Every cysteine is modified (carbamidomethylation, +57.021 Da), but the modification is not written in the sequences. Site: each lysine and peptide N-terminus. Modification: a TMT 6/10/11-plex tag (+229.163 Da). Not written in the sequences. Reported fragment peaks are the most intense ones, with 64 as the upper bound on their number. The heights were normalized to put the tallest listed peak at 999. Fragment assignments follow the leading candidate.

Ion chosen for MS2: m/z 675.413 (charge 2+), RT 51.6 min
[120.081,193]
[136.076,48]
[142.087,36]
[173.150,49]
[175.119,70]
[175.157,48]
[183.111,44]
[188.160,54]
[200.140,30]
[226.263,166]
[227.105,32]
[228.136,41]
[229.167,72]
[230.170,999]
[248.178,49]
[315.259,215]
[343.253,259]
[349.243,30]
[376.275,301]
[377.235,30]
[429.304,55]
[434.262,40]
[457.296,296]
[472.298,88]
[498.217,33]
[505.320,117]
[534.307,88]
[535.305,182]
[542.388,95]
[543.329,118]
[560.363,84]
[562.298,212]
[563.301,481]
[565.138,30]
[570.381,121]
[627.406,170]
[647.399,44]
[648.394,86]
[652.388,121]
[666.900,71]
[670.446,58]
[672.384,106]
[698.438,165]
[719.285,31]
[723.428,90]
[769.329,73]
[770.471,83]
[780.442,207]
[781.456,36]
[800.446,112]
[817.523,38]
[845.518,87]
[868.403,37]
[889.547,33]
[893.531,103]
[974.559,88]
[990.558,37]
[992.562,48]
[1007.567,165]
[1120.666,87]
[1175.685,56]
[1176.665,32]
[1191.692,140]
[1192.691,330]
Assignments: {"intact tag": 230.170, "y1": 376.275, "b2": 457.296, "b1": 343.253, "a1": 315.259, "y5": 780.442, "immonium F": 120.081, "b4": 627.406, "b5": 698.438, "y7": 1007.567, "b3": 570.381, "y3": 652.388, "y2": 505.320, "y6": 893.531, "a3": 542.388, "y4": 723.428, "b7": 974.559, "b6": 845.518, "parent-NH3 2+": 666.900, "a5": 670.446, "a2": 429.304, "y7-NH3": 990.558}
Possible sequences:
* LNLGAFEK (99%)
Modifications: only the fixed ones
Formula: C57[13C]8H106N12[15N]2O16
Bond coverage: 7 of 7
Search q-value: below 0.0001
Protein: Signal-transducing adaptor protein 2 (STAP2, Q9UGK3)
Precursor neutral mass: 1348.811 Da

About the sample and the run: Biological source: Homo sapiens. The sample: strain: SaOS-2; material: osteosarcoma cells; tmt mix: MST4 overexpression and empty vector control, three replicates each. The sample was digested using trypsin. Recorded with HCD fragmentation (instrument: Orbitrap Fusion).